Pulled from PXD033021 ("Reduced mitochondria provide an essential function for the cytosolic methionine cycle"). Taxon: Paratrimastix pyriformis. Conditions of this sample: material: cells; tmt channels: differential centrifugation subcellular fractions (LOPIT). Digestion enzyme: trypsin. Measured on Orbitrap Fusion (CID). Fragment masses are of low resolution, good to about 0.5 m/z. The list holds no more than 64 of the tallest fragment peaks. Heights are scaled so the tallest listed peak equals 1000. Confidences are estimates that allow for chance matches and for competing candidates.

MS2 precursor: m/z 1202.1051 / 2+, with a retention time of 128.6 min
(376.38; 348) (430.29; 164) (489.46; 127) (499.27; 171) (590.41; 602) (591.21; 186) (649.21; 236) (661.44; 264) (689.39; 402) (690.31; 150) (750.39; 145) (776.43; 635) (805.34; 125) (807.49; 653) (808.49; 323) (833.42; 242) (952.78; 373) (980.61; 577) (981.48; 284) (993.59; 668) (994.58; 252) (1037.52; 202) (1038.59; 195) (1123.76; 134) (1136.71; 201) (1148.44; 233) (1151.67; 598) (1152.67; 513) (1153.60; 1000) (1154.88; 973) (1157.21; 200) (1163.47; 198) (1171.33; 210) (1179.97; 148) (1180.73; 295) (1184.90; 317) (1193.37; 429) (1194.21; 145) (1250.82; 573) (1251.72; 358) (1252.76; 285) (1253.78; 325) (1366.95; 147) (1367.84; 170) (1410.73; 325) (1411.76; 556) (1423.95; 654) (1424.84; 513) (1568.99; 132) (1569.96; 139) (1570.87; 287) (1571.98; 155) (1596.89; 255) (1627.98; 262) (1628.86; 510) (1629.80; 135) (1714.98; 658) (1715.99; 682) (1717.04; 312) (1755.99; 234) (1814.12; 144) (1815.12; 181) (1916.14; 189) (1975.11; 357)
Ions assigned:
1153.60  y7
1715.99  y13 13C
993.59  y6
1714.98  y13
1423.95  y10
807.49  y5
776.43  b5
590.41  b3
1151.67  b9
980.61  b7
1250.82  b10
1152.67  b9 13C
1424.84  y10 13C
1193.37  parent-18^2
689.39  b4
1251.72  b10 13C
376.38  y1
1410.73  b11
808.49  y5 13C
1570.87  y11
981.48  b7 13C
661.44  a4
1627.98  y12
1596.89  b12
994.58  y6 13C
833.42  b6
649.21  y3
1037.52  b8
1136.71  y7-17
1815.12  y14 13C
430.29  b2
1571.98  y11 13C
690.31  b4 13C
1366.95  y9
750.39  y4
1814.12  y14
1123.76  a9
489.46  y2
805.34  a6 or y12-18^2
Interpretation: (+229.16)-TVC(+57.02)VSGFGNVC(+57.02)WGTC(+57.02)LK(+229.16) 99%
PTMs: a TMT 6/10/11-plex tag on the N-terminus, carbamidomethylation on C3, carbamidomethylation on C11, carbamidomethylation on C15 and a TMT 6/10/11-plex tag on K17
Mass error: +0.2 ppm
Intensity explained: 67%
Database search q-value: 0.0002
Measured neutral mass: 2402.196 Da
Order taken from the database: T1-V2